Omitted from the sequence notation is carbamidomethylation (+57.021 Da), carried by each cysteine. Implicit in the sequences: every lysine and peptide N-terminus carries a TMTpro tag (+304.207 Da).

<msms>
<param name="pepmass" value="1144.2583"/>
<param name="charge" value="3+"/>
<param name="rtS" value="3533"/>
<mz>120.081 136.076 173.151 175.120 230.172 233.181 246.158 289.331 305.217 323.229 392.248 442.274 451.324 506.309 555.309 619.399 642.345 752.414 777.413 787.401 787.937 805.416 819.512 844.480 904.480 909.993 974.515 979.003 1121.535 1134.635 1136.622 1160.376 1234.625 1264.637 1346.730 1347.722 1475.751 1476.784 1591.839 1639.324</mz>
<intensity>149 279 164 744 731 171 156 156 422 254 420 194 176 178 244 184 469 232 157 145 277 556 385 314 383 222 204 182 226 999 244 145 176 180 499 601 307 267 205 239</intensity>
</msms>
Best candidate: SYSYVCGISSKDEPDWESLIFLAR
Estimated confidence: 0.99
Other candidates: none close
PTMs: only the fixed ones
Theoretical neutral mass: 3429.7412 Da
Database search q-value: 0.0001
Organism: Mus musculus
Order not shown by the fragments: C6-G7, S9-D12, P14-D15, W16-E17, S18-L19, F21-L22
Labelled peaks:
120.081: imm F
136.076: imm Y
175.120: y1
246.158: y2
305.217: whole tag
392.248: b1
506.309: y4
555.309: b2
619.399: y5
642.345: b3
777.413: a4
787.401: b4-H2O
805.416: b4
819.512: y7
904.480: b5
1121.535: b7
1134.635: y9
1234.625: b8
1346.730: y11
1347.722: y11 13C
1475.751: y12

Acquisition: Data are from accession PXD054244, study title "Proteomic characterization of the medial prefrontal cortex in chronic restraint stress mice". Sample source (organism): Mus musculus. Sample conditions: material: medial prefrontal cortex. Protein digestion was performed with trypsin. Data acquired on Orbitrap Fusion Lumos.